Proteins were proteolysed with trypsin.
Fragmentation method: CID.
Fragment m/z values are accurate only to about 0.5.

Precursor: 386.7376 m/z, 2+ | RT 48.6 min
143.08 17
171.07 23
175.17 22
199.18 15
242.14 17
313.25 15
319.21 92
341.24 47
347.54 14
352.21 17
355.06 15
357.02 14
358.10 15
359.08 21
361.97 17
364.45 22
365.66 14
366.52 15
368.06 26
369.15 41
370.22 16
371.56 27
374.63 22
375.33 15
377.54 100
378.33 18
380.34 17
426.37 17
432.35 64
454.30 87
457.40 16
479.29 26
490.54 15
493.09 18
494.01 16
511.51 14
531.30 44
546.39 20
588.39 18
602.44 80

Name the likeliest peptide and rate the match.
GIAVLGSR (prob. 0.99)

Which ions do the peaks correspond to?
precursor-H2O++ = 377.54, y3 = 319.21, b5 = 454.30, y6 = 602.44, y4 = 432.35, b4 = 341.24, y5 = 531.30, b2 = 171.07, y1 = 175.17, b3 = 242.14, a2 = 143.08